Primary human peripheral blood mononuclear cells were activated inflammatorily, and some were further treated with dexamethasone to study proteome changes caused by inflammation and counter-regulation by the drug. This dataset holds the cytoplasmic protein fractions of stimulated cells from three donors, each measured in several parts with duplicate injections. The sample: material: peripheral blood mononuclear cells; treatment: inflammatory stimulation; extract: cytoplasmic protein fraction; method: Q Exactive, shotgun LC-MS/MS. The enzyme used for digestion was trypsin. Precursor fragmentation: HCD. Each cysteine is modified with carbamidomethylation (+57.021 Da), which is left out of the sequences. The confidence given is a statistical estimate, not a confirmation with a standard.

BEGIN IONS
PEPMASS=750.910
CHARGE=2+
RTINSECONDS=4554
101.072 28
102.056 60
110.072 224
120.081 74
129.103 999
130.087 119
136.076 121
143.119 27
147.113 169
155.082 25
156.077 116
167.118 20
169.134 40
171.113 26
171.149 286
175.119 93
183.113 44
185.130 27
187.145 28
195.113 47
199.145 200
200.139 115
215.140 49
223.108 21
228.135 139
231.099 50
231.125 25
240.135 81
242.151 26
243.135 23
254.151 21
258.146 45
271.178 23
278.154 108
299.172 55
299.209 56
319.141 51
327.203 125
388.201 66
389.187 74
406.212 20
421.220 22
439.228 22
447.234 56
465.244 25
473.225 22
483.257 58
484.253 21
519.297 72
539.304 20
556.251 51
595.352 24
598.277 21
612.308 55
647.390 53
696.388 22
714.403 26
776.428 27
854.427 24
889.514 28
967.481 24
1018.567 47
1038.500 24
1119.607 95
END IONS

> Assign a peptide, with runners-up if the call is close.
[-17.0265]-QAAKTEIEKLQMK
Probability correct: 0.99

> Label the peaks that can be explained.
129.103: y1-H2O | 147.113: y1 | 130.087: y1-NH3 | 278.154: y2 | 1119.607: y9 | 389.187: y3-NH3 | 519.297: y4 | 388.201: y3-H2O | 102.056: Imm-E | 483.257: b5 | 647.390: y5 | 1018.567: y8 | 889.514: y7 | 101.072: Imm-Q | 776.428: y6 | 155.082: a2 | 465.244: b5-H2O | 854.427: b8 | 271.178: int. AAK | 473.225: int. TEIE | 406.212: y3 | 539.304: b10-H2O^2+

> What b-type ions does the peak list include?
b5 and b8.

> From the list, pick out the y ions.
y1, y2, y3, y4, y5, y6, y7, y8 and y9.

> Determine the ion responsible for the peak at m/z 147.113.
It is y1 at m/z 147.113: the last residue (K), charge 1+.